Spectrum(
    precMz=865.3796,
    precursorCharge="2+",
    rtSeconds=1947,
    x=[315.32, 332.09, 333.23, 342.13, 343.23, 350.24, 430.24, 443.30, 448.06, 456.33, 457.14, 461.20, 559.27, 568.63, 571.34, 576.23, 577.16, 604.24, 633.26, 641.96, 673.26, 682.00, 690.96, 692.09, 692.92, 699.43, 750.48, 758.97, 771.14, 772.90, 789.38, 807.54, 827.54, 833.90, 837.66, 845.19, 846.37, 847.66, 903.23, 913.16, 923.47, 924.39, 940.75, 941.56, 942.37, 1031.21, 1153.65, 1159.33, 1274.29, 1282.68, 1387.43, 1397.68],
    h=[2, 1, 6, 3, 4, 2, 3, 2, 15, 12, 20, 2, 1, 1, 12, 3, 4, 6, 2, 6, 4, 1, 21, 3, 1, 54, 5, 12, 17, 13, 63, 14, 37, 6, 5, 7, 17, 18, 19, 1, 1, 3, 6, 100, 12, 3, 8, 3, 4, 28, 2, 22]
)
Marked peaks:
315.32	a1
333.23	y2
343.23	b1
350.24	y3-H3PO4
430.24	y3-H2O
448.06	y3
456.33	b2
571.34	b3
577.16	y4
699.43	b4
789.38	y6
827.54	b5
903.23	y7
923.47	b6-H2O
924.39	b6-NH3
941.56	b6
942.37	b6 iso1
1031.21	y8
1153.65	b8
1159.33	y9
1282.68	b9
1387.43	y11
1397.68	b10
Sequence: (+229.16)-LLDQQNPDEDFS(+79.97) [99%]
Molecular formula: C68[13C]4H110N16[15N]O30P
Matched intensity: 67%
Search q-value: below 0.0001
From protein: Adapter molecule crk (CRK, P46108)
Position in protein: 293-304
Species: Homo sapiens
Order not shown by the fragments: P7-D8, F11-S12

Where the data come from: The material is from Homo sapiens. Sample conditions: strain: ALL-5 primary acute lymphoblastic leukemia cells; material: cells (G1 phase, elutriated); health: acute lymphoblastic leukemia; medium: Iscove's Modified Dulbecco's Medium with supplements; extract: phosphopeptide enriched (TiO2 and Fe-NTA). Digested with trypsin. Which instrument? Orbitrap Fusion Lumos. Fragment m/z values are accurate only to about 0.5.